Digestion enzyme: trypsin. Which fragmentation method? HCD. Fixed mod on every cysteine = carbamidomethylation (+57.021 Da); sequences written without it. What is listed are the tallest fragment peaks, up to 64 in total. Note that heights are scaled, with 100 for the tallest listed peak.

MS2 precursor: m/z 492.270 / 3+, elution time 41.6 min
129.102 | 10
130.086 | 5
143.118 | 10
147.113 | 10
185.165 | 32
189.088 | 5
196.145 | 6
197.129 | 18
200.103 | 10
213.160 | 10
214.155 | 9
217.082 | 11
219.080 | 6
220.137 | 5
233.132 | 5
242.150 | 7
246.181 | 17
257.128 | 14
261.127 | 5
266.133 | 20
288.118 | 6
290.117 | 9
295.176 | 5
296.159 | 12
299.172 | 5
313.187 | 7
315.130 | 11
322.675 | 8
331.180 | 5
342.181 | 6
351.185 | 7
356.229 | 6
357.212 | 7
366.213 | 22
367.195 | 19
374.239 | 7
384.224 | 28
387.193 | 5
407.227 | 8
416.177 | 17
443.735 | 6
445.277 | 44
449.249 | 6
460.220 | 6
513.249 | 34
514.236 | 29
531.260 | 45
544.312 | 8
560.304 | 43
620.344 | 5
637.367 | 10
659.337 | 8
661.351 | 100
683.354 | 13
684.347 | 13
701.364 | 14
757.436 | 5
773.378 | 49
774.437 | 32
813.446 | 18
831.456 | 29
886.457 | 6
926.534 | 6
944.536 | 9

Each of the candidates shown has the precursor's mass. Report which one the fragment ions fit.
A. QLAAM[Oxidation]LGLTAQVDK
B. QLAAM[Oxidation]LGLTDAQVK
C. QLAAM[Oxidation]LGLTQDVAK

B = QLAAM[Oxidation]LGLTDAQVK.

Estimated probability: 0.99
Matched peaks:
129.102	y1-H2O+
130.086	y1-NH3+
147.113	y1+
189.088	internal TD-CO
200.103	internal AQ
214.155	a2+
217.082	internal TD
219.080	internal AM[Oxidation]
233.132	internal M[Oxidation]L-CO
242.150	b2+
246.181	y2+
261.127	internal M[Oxidation]L
288.118	internal TDA
290.117	internal AAM[Oxidation]
295.176	b3-H2O+
296.159	b3-NH3+
299.172	internal AQV
313.187	b3+
315.130	internal DAQ
331.180	y6++
356.229	y3-H2O+
357.212	y3-NH3+
366.213	b4-H2O+
367.195	b4-NH3+
374.239	y3+
384.224	b4+
407.227	y8-H2O++
416.177	internal TDAQ
445.277	y4+
513.249	b5-H2O+
514.236	b5-NH3+
531.260	b5+
560.304	y5+
637.367	b7-CH4SO+
661.351	y6+
683.354	b7-H2O+
701.364	b7+
774.437	y7+
813.446	y8-H2O+
831.456	y8+
926.534	y9-H2O+
944.536	y9+